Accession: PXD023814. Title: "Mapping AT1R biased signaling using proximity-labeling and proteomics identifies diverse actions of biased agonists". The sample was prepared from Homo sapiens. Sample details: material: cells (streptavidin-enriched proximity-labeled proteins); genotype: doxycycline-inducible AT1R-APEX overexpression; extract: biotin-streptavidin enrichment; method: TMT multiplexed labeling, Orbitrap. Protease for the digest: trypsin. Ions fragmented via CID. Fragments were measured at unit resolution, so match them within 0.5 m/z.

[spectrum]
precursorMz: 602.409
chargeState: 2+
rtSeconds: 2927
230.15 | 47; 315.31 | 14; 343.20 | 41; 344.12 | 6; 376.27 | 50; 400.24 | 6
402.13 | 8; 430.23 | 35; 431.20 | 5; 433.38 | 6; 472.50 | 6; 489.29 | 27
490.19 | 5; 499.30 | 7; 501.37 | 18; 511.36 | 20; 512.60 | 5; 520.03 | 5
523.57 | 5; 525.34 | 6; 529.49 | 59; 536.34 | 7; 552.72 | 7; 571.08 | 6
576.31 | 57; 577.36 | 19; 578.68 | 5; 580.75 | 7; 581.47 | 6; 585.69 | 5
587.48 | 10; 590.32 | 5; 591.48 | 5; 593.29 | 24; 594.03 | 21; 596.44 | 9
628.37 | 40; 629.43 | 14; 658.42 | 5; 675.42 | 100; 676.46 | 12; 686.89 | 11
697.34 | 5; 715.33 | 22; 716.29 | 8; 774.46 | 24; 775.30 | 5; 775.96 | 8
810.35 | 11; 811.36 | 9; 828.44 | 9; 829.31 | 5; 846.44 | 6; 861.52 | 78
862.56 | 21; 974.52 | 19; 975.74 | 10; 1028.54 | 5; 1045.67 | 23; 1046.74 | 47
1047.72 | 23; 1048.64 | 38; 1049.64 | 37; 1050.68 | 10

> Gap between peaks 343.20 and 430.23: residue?
gap=87.03; residue=serine (S); residue mass=87.03

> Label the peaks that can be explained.
376.27,y1+ +K(tmt)
489.29,y2+ +L
576.31,y3+ +S
675.42,y4+ +V
774.46,y5+ +V
861.52,y6+ +S
343.20,b1+ +(tmt)-L
430.23,b2+ +S
529.49,b3+ +V
628.37,b4+ +V
715.33,b5+ +S
828.44,b6+ +L
658.42,y4-NH3+
511.36,b3-H2O+
697.34,b5-H2O+
315.31,a1+
501.37,a3+
593.29,precursor-H2O++
490.19,y2+ iso1
577.36,y3+ iso1
629.43,b4+ iso1
676.46,y4+ iso1
716.29,b5+ iso1
775.30,y5+ iso1
829.31,b6+ iso1
862.56,y6+ iso1

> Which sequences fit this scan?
{"(tmt)-LSVVSLK(tmt)": 0.99}

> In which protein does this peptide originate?
Kinetochore protein Nuf2 (NUF2, Q9BZD4), residues 228 to 234.

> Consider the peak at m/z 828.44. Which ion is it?
Ion b6+ is the peak at m/z 828.44: the first 6 residues (LSVVSL), charge 1+.

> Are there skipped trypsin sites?
No missed cleavages.